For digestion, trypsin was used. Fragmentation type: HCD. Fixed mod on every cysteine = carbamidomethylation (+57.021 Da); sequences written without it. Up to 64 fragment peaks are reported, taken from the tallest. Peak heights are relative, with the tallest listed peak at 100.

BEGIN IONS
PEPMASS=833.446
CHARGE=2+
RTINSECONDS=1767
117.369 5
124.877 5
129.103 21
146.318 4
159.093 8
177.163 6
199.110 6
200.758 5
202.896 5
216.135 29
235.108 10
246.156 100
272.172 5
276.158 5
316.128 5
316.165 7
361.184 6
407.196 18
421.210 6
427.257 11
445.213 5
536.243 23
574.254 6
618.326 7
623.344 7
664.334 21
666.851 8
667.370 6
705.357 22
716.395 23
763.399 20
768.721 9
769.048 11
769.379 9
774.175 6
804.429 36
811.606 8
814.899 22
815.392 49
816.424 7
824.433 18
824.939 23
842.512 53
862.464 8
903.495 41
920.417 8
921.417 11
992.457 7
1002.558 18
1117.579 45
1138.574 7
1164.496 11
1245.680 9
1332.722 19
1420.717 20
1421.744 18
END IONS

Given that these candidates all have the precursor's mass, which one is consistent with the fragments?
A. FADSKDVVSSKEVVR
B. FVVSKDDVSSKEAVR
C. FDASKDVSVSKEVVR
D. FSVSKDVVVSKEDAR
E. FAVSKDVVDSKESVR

FSVSKDVVVSKEDAR, listed as D. Matched fragment ions of the b and y series: 1 for A, 0 for B, 1 for C, 19 for D and 0 for E.

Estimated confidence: high
Ion assignments: 216.135 [SK internal]; 235.108 [b2]; 246.156 [y2]; 316.165 [b3-H2O]; 361.184 [y3]; 421.210 [b4]; 618.326 [y5]; 623.344 [y11²⁺]; 664.334 [b6]; 666.851 [y12²⁺]; 705.357 [y6]; 716.395 [y13²⁺]; 763.399 [b7]; 804.429 [y7]; 824.433 [parent-H2O²⁺]; 824.939 [parent-NH3²⁺]; 862.464 [b8]; 903.495 [y8]; 1002.558 [y9]; 1117.579 [y10]; 1245.680 [y11]; 1332.722 [y12]; 1420.717 [b13]